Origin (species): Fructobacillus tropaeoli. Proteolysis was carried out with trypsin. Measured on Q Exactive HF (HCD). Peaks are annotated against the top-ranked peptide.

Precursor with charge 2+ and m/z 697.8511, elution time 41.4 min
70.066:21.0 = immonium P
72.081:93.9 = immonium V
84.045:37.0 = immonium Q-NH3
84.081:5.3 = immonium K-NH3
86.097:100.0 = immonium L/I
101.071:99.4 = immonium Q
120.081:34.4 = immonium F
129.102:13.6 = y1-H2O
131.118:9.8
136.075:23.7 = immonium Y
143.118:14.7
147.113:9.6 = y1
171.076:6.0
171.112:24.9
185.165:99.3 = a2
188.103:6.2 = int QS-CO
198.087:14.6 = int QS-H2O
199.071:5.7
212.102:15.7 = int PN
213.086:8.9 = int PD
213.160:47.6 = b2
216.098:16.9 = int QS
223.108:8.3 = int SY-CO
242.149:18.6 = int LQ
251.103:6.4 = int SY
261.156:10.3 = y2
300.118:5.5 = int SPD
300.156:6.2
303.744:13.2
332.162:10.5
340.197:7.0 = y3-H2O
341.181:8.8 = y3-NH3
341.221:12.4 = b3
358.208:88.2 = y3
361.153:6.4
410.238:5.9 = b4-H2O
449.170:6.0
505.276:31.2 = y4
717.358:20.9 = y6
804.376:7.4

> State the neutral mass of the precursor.
1393.688 Da, from (m/z − 1.00728) × 2.

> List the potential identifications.
VLQSYSPDFPNK
How sure: 0.99

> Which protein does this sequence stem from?
HD superfamily phosphohydrolase (YdhJ) (R53137_KAKDMLNK_01321, A0ABM9MZJ2), residues 141 to 152; the same sequence is also encoded elsewhere (other genes: 1).

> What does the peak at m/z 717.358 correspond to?
The signal at m/z 717.358 is annotated y6: the last 6 residues (PDFPNK), charge 1+.

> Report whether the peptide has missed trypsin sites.
Missed sites: 0.